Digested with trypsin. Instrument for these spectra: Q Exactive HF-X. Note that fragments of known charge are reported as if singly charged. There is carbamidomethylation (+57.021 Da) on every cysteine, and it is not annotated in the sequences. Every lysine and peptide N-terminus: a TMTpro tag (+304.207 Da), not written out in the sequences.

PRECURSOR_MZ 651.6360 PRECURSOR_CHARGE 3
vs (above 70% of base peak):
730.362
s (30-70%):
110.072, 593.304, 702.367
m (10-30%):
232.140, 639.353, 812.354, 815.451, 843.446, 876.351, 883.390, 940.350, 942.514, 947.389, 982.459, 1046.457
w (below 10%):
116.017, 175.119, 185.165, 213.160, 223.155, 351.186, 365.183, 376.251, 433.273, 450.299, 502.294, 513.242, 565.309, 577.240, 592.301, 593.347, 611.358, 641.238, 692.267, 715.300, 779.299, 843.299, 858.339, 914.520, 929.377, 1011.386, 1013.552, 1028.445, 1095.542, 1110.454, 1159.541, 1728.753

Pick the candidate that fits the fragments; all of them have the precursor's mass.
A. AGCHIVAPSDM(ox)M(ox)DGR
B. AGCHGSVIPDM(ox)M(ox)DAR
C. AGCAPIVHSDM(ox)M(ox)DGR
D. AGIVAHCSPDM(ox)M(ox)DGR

Candidate A. Matched ions (b and y): 14 for A, 5 for B, 8 for C and 8 for D.

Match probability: 0.99
Explained peaks:
b4: 730.362
a4: 702.367
H immonium: 110.072
b3: 593.304
b5: 843.446
y8-CH4SO: 876.351
y10-CH4SO: 1046.457
a5: 815.451
y9-CH4SO: 947.389
y2: 232.140
y8: 940.350
b6: 942.514
a3: 565.309
y9: 1011.386
y10: 1110.454
y5-CH4SO: 577.240
b7: 1013.552
b2: 433.273
y7-CH4SO: 779.299
a6: 914.520
b1: 376.251
y11-CH4SO: 1159.541
y5: 641.238
y1: 175.119
y7: 843.299
internal IV-CO: 185.165
internal IV: 213.160
y6-CH4SO: 692.267